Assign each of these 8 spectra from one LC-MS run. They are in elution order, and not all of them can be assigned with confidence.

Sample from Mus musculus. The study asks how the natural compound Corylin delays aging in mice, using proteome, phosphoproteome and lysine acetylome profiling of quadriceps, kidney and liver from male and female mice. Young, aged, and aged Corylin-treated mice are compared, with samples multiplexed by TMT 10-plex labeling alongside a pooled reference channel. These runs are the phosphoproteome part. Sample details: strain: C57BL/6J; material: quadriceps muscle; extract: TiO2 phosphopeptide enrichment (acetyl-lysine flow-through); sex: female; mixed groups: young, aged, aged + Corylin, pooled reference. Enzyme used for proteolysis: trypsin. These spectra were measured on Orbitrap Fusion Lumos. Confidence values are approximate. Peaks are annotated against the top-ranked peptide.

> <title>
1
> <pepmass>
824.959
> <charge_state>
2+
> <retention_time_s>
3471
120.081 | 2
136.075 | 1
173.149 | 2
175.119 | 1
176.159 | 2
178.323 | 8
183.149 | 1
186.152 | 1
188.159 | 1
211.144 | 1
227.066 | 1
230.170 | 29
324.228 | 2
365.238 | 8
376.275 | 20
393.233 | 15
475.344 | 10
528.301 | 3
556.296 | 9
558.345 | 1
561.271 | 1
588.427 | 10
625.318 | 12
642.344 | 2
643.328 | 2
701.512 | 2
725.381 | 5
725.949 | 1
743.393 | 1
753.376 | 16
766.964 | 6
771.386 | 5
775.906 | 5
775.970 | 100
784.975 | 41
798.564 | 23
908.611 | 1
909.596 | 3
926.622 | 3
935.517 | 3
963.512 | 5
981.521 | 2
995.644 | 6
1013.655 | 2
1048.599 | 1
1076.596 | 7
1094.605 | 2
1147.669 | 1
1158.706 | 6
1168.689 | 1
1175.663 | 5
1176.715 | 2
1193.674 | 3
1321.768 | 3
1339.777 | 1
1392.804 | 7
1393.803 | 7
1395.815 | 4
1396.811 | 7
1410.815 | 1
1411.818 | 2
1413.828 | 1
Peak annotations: 376.275 (y1), 475.344 (y2), 588.427 (y3), 701.512 (y4), 798.564 (y5), 926.622 (y6), 393.233 (b1), 556.296 (b2), 909.596 (y6-NH3), 995.644 (y7-H3PO4), 1158.706 (y8-H3PO4), 625.318 (b3-H3PO4), 753.376 (b4-H3PO4), 963.512 (b6-H3PO4), 1076.596 (b7-H3PO4), 1175.663 (b8-H3PO4), 365.238 (a1), 528.301 (a2), 775.970 (prec-H3PO4 2+), 183.149 (internal PI-CO), 211.144 (internal PI), 324.228 (internal PIL), 136.075 (immonium Y), 230.170 (whole tag)
Peptide: (+229.16)-YYS(+79.97)QPILVK(+229.16) (confident)
PTMs: a TMT 6/10/11-plex tag on the N-terminus, phosphorylation on S3 and a TMT 6/10/11-plex tag on K9
Calculated monoisotopic mass: 1647.9043 Da
Matched intensity: 68%
Order not fixed by the main ion series: none

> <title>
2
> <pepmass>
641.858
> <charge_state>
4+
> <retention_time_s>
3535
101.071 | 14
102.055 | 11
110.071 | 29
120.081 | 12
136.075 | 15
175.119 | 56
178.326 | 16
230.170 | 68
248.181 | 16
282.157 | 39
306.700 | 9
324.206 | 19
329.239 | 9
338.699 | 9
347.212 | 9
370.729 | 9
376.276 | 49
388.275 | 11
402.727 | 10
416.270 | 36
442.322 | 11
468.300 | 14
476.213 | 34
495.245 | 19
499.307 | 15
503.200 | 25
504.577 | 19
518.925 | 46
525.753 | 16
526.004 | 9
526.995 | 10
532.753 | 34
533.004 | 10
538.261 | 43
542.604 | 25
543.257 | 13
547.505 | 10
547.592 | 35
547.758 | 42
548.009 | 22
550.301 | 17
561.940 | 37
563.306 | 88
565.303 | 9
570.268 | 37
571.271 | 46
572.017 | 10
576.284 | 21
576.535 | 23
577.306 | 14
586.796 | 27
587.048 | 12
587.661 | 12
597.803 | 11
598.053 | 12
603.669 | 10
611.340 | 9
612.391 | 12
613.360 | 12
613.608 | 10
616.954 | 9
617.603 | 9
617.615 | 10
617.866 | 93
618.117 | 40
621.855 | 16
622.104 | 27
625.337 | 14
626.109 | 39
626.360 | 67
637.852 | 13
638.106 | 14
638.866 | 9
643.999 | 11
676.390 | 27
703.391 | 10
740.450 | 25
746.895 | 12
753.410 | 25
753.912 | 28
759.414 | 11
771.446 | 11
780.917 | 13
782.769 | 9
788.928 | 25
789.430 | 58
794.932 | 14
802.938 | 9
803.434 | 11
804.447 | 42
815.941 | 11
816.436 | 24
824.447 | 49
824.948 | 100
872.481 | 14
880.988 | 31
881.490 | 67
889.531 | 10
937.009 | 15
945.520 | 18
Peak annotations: 175.119 (y1), 753.410 (y10 2+), 788.928 (y11 2+), 824.447 (y12 2+), 880.988 (y13 2+), 587.661 (y13 3+), 416.270 (b2), 563.306 (b3), 676.390 (b4), 804.447 (b5), 815.941 (y12-NH3 2+), 872.481 (y13-NH3 2+), 499.307 (b3-CH4SO), 612.391 (b4-CH4SO), 740.450 (b5-CH4SO), 388.275 (a2), 101.071 (immonium Q), 102.055 (immonium E), 230.170 (whole tag), 753.912 (y10 2+ isotope)
Peptide: (+229.16)-SVM(+15.99)LQIAATELEK(+229.16)EESRR (fairly confident)
PTMs: a TMT 6/10/11-plex tag on the N-terminus, oxidation on M3 and a TMT 6/10/11-plex tag on K13
Calculated monoisotopic mass: 2563.4045 Da
Matched intensity: 25%
Order not fixed by the main ion series: S1-V2, T9-R17

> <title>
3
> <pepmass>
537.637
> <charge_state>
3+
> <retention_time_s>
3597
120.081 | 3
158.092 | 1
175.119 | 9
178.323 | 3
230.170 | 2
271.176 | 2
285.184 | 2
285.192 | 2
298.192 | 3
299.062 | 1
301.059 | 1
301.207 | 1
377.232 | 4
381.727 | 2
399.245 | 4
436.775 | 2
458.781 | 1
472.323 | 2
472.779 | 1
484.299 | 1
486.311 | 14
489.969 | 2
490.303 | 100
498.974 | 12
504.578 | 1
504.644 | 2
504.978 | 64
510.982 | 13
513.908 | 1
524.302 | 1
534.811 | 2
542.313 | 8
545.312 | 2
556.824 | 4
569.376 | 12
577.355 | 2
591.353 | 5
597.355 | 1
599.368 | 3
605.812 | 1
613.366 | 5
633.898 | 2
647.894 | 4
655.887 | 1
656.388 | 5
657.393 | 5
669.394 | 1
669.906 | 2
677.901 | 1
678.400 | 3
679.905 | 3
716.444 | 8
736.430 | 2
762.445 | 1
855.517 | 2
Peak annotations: 175.119 (y1), 472.323 (y4), 569.376 (y5), 285.192 (y5 2+), 716.444 (y6), 436.775 (y7 2+), 486.311 (y8 2+), 301.207 (b1), 605.812 (b9 2+), 158.092 (y1-NH3), 271.176 (y2-NH3), 855.517 (y7-NH3), 542.313 (b4-H3PO4), 399.245 (b6-H3PO4 2+), 472.779 (b7-H3PO4 2+), 556.824 (b9-H3PO4 2+), 613.366 (b10-H3PO4 2+), 669.906 (b11-H3PO4 2+), 504.978 (prec-H3PO4 3+), 120.081 (immonium F), 230.170 (whole tag)
Peptide: (+229.16)-AGTT(+79.97)VRFPAIIR (leaning); alternatively (+229.16)-AGT(+79.97)TVRFPAIIR (doubtful)
The peaks do not settle the modification site.

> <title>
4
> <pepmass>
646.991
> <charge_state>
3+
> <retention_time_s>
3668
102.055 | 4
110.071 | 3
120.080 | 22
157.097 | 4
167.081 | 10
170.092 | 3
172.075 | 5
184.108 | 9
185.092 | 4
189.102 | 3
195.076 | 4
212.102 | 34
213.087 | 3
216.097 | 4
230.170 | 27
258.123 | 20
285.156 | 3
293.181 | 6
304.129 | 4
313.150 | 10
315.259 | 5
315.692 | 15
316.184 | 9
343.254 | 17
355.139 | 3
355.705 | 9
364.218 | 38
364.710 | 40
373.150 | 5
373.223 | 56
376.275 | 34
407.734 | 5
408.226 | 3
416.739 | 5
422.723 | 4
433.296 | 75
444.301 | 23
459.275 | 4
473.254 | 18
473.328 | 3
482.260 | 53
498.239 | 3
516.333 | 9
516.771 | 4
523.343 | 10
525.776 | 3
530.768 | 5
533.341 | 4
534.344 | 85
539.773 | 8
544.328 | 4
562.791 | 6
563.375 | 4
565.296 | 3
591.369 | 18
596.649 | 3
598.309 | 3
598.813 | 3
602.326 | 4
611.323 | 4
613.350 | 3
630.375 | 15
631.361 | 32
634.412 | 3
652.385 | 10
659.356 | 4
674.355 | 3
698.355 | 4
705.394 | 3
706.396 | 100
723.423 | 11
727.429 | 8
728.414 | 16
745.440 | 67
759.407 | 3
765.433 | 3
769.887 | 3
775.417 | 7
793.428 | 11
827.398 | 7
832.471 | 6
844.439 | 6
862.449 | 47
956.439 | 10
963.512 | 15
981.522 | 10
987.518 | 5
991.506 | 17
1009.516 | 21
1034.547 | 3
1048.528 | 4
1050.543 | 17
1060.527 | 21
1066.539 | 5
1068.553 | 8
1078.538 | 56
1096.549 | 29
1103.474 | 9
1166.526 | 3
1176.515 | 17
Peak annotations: 376.275 (y1), 433.296 (y2), 534.344 (y3), 745.440 (y5), 373.223 (y5 2+), 832.471 (y6), 416.739 (y6 2+), 343.254 (b1), 444.301 (b2), 591.369 (b3), 706.396 (b4), 793.428 (b5), 516.333 (y3-H2O), 630.375 (y4-H2O), 631.361 (y4-NH3), 315.692 (y4-H2O 2+), 316.184 (y4-NH3 2+), 727.429 (y5-H2O), 728.414 (y5-NH3), 364.218 (y5-H2O 2+), 364.710 (y5-NH3 2+), 407.734 (y6-H2O 2+), 408.226 (y6-NH3 2+), 775.417 (b5-H2O), 862.449 (b6-H3PO4), 1009.516 (b7-H3PO4), 1096.549 (b8-H3PO4), 1176.515 (b8-H2O), 315.259 (a1), 563.375 (a3), 765.433 (a5), 157.097 (internal SP-CO), 167.081 (internal SP-H2O), 184.108 (internal PN-CO), 185.092 (internal SP), 212.102 (internal PN), 216.097 (internal NT), 313.150 (internal PNT), 120.080 (immonium F), 230.170 (whole tag)
Peptide: (+229.16)-LTFDSS(+79.97)FSPNTGK(+229.16) (fairly confident)
PTMs: a TMT 6/10/11-plex tag on the N-terminus, phosphorylation on S6 and a TMT 6/10/11-plex tag on K13
Calculated monoisotopic mass: 1937.9542 Da
Matched intensity: 67%
Order not fixed by the main ion series: S6-F7, P9-N10

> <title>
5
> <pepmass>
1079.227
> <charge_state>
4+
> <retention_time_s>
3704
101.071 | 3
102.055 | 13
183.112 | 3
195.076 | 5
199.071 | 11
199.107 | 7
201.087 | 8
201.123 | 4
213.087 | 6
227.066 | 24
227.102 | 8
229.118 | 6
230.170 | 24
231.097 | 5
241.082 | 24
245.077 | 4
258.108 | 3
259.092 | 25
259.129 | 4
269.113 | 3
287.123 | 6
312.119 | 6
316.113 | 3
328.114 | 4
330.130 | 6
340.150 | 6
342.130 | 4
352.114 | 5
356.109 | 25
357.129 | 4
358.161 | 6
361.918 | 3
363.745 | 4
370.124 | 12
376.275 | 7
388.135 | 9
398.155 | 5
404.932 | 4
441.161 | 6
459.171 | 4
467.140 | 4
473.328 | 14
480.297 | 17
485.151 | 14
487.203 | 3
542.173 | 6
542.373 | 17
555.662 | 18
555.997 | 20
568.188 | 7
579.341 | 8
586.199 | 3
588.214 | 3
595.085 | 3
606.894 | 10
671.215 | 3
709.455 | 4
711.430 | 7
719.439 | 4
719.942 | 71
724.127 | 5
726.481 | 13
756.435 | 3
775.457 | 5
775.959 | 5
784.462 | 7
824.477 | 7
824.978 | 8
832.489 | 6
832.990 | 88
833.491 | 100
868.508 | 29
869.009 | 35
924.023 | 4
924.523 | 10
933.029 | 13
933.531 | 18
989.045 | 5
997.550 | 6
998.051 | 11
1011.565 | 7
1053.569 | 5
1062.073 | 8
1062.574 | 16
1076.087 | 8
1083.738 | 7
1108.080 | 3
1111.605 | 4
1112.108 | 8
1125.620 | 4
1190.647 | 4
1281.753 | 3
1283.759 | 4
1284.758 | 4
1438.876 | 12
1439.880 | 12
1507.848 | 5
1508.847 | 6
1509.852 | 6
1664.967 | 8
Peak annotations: 376.275 (y1), 473.328 (y2), 726.481 (y4), 363.745 (y4 2+), 1083.738 (y5), 542.373 (y5 2+), 361.918 (y5 3+), 606.894 (y6 2+), 404.932 (y6 3+), 1438.876 (y8), 719.942 (y8 2+), 480.297 (y8 3+), 784.462 (y9 2+), 1664.967 (y10), 832.990 (y10 2+), 555.662 (y10 3+), 868.508 (y11 2+), 579.341 (y11 3+), 933.029 (y12 2+), 997.550 (y13 2+), 709.455 (y4-NH3), 711.430 (y8-NH3 2+), 775.457 (y9-H2O 2+), 824.477 (y10-NH3 2+), 924.023 (y12-H2O 2+), 924.523 (y12-NH3 2+), 989.045 (y13-NH3 2+), 227.066 (b2-H3PO4), 356.109 (b3-H3PO4), 485.151 (b4-H3PO4), 199.107 (internal PE-CO), 201.087 (internal EA), 201.123 (internal VE-CO), 227.102 (internal PE), 229.118 (internal VE), 231.097 (internal EE-CO), 241.082 (internal EE-H2O), 245.077 (internal DE), 258.108 (internal EQ), 259.092 (internal EE), 312.119 (internal EEA-H2O), 330.130 (internal EEA), 340.150 (internal VEE-H2O), 358.161 (internal VEE), 370.124 (internal EEE-H2O), 388.135 (internal EEE), 459.171 (internal EEEA), 487.203 (internal VEEE), 101.071 (immonium Q), 102.055 (immonium E), 230.170 (whole tag), 555.997 (y10 3+ isotope), 775.959 (y9-H2O 2+ isotope), 824.978 (y10-NH3 2+ isotope), 833.491 (y10 2+ isotope), 869.009 (y11 2+ isotope), 933.531 (y12 2+ isotope), 998.051 (y13 2+ isotope), 1439.880 (y8 isotope)
Peptide: (+42.01)-S(+79.97)DEET(+79.97)EQVEEEAQEEEVQEEAPEPEEK(+229.16)PRPK(+229.16) (fairly confident)
PTMs: acetylation on the N-terminus, phosphorylation on S1, phosphorylation on T5, a TMT 6/10/11-plex tag on K27 and a TMT 6/10/11-plex tag on K31
Calculated monoisotopic mass: 4312.8715 Da
Matched intensity: 80%
Order not fixed by the main ion series: S1-Q18, P24-E25, P28-R29

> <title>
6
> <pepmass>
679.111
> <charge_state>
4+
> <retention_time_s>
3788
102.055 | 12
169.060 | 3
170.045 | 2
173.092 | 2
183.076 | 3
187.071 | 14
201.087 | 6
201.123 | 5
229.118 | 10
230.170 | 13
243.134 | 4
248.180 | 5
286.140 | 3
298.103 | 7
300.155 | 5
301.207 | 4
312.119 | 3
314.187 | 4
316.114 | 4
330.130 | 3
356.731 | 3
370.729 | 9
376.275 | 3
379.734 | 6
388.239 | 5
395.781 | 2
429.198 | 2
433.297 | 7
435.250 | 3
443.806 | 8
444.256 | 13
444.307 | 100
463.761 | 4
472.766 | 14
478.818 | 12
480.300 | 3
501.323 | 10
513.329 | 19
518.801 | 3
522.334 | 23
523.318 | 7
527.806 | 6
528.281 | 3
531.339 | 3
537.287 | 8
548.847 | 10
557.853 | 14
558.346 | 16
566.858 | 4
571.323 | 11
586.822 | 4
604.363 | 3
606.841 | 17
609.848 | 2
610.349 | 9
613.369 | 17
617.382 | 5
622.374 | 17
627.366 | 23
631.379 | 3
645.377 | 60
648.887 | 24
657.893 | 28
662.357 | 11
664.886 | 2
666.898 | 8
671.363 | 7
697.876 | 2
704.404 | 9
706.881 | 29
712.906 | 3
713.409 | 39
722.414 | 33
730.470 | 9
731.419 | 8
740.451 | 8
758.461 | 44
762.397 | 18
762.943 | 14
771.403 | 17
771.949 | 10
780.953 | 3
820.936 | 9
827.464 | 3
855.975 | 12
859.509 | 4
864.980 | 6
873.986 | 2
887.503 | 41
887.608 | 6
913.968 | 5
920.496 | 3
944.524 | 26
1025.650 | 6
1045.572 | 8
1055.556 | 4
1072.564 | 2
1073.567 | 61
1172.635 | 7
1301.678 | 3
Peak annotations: 376.275 (y1), 433.297 (y2), 395.781 (y3 2+), 887.608 (y4), 444.307 (y4 2+), 527.806 (y5 2+), 571.323 (y6 2+), 606.841 (y7 2+), 671.363 (y8 2+), 706.881 (y9 2+), 771.403 (y10 2+), 820.936 (y11 2+), 913.968 (y13 2+), 301.207 (b1), 388.239 (b2), 501.323 (b3), 558.346 (b4), 645.377 (b5), 758.461 (b6), 887.503 (b7), 944.524 (b8), 1073.567 (b9), 1172.635 (b10), 1301.678 (b11), 478.818 (y5-H3PO4 2+), 518.801 (y5-H2O 2+), 522.334 (y6-H3PO4 2+), 557.853 (y7-H3PO4 2+), 622.374 (y8-H3PO4 2+), 662.357 (y8-H2O 2+), 657.893 (y9-H3PO4 2+), 697.876 (y9-H2O 2+), 722.414 (y10-H3PO4 2+), 762.397 (y10-H2O 2+), 771.949 (y11-H3PO4 2+), 864.980 (y13-H3PO4 2+), 627.366 (b5-H2O), 740.451 (b6-H2O), 1055.556 (b9-H2O), 617.382 (a5), 730.470 (a6), 859.509 (a7), 1045.572 (a9), 169.060 (internal EG-H2O), 173.092 (internal EA-CO), 183.076 (internal EA-H2O), 187.071 (internal EG), 201.087 (internal EA), 201.123 (internal SL), 229.118 (internal EV), 243.134 (internal LE), 286.140 (internal GEV), 298.103 (internal EGE-H2O), 300.155 (internal LEG), 312.119 (internal EAE-H2O), 316.114 (internal EGE), 330.130 (internal EAE), 429.198 (internal LEGE), 102.055 (immonium E), 230.170 (whole tag)
Peptide: (+229.16)-ASLGSLEGEVEAEASS(+79.97)PK(+229.16)GK(+229.16) (confident)
PTMs: a TMT 6/10/11-plex tag on the N-terminus, phosphorylation on S16, a TMT 6/10/11-plex tag on K18 and a TMT 6/10/11-plex tag on K20
Calculated monoisotopic mass: 2712.4191 Da
Matched intensity: 73%
Order not fixed by the main ion series: none

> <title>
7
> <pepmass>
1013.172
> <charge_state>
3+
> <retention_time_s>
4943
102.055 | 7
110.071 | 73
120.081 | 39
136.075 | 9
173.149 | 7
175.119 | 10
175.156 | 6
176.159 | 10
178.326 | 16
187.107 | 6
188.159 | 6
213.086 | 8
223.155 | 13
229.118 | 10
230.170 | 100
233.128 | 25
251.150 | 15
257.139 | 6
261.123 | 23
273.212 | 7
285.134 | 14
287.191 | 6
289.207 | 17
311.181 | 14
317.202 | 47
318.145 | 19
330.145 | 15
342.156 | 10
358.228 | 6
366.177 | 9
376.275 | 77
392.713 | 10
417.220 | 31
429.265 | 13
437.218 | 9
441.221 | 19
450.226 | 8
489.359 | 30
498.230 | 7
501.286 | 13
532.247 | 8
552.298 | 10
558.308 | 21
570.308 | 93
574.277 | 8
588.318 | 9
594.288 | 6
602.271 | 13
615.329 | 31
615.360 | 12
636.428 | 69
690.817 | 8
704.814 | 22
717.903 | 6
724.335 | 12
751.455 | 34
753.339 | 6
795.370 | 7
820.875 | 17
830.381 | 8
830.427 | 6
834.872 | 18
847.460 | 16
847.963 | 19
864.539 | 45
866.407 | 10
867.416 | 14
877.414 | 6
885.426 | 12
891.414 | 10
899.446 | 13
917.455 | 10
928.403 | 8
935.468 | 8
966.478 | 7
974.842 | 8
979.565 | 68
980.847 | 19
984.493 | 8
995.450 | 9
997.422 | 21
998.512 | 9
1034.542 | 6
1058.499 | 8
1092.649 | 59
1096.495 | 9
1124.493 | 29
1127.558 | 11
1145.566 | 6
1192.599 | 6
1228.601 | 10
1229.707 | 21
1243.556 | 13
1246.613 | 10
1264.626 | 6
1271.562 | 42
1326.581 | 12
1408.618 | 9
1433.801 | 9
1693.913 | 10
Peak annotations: 376.275 (y1), 489.359 (y2), 636.428 (y3), 751.455 (y4), 864.539 (y5), 979.565 (y6), 1092.649 (y7), 1229.707 (y8), 615.360 (y8 2+), 1433.801 (y10), 1693.913 (y12), 847.460 (y12 2+), 317.202 (b1), 501.286 (b3), 928.403 (b6), 570.308 (b4-H3PO4), 830.427 (b6-H3PO4), 917.455 (b7-H3PO4), 997.422 (b7-H2O), 1096.495 (b8-H2O), 1145.566 (b9-H3PO4), 1246.613 (b10-H3PO4), 1326.581 (b10-H2O), 289.207 (a1), 187.107 (internal SV), 223.155 (internal HL-CO), 229.118 (internal VE), 233.128 (internal PY-CO), 251.150 (internal HL), 257.139 (internal FH-CO), 261.123 (internal PY), 285.134 (internal FH), 318.145 (internal PYG), 342.156 (internal GFH), 366.177 (internal HLD), 602.271 (internal PYGFH), 102.055 (immonium E), 110.071 (immonium H), 120.081 (immonium F), 136.075 (immonium Y), 230.170 (whole tag), 847.963 (y12 2+ isotope)
Peptide: (+229.16)-SPSS(+79.97)PYSVETPYGFHLDLDFLK(+229.16) (confident)
PTMs: a TMT 6/10/11-plex tag on the N-terminus, phosphorylation on S4 and a TMT 6/10/11-plex tag on K22
Calculated monoisotopic mass: 3036.4928 Da
Matched intensity: 62%
Order not fixed by the main ion series: P2-S3, S4-Y6, S7-T10, P11-Y12, G13-F14

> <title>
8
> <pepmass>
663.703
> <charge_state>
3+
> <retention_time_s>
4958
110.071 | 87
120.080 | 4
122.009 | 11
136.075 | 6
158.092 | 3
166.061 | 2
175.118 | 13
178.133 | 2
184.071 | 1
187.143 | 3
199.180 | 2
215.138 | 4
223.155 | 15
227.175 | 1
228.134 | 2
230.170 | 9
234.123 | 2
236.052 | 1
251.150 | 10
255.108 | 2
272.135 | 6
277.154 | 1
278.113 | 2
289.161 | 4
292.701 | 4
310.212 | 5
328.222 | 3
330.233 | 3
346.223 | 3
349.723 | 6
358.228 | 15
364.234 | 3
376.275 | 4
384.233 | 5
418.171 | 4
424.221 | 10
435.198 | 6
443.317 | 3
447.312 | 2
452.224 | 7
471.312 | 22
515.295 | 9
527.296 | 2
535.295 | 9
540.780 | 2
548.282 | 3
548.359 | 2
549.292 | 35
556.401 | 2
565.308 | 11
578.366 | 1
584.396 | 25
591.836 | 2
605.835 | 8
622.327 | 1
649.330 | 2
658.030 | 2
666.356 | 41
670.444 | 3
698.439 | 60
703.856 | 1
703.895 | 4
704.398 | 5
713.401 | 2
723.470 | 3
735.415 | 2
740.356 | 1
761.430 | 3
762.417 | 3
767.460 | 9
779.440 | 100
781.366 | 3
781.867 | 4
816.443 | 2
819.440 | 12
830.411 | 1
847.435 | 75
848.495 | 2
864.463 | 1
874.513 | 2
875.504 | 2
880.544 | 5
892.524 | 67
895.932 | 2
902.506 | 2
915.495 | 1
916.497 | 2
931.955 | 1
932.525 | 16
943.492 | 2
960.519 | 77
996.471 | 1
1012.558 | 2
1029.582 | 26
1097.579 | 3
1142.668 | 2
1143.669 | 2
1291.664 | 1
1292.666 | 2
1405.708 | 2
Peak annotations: 175.118 (y1), 289.161 (y2), 452.224 (y3), 565.308 (y4), 666.356 (y5), 779.440 (y6), 892.524 (y7), 1029.582 (y8), 515.295 (y8 2+), 1142.668 (y9), 1291.664 (y10), 1405.708 (y11), 816.443 (y13 2+), 358.228 (b1), 471.312 (b2), 584.396 (b3), 698.439 (b4), 847.435 (b5), 960.519 (b6), 1097.579 (b7), 549.292 (b7 2+), 605.835 (b8 2+), 158.092 (y1-NH3), 272.135 (y2-NH3), 435.198 (y3-NH3), 548.282 (y4-NH3), 649.330 (y5-NH3), 761.430 (y6-H2O), 762.417 (y6-NH3), 874.513 (y7-H2O), 875.504 (y7-NH3), 1012.558 (y8-NH3), 830.411 (b5-NH3), 943.492 (b6-NH3), 540.780 (b7-NH3 2+), 703.895 (b10-H2O 2+), 330.233 (a1), 443.317 (a2), 556.401 (a3), 670.444 (a4), 819.440 (a5), 932.525 (a6), 658.030 (prec-NH3 3+), 187.143 (internal IT-CO), 199.180 (internal LL-CO), 215.138 (internal IT), 223.155 (internal LH-CO), 227.175 (internal LL), 228.134 (internal LN), 251.150 (internal LH), 277.154 (internal LY), 278.113 (internal YN), 310.212 (internal IIT-H2O), 328.222 (internal IIT), 364.234 (internal LHI), 110.071 (immonium H), 136.075 (immonium Y), 230.170 (whole tag), 704.398 (b10-H2O 2+ isotope), 1143.669 (y9 isotope), 1292.666 (y10 isotope)
Peptide: (+229.16)-QLLNC(+45.99)LHIITLYNR (confident)
PTMs: a TMT 6/10/11-plex tag on the N-terminus and methylthio (MMTS) blocking on C5
Calculated monoisotopic mass: 1988.0902 Da
Matched intensity: 87%
Order not fixed by the main ion series: none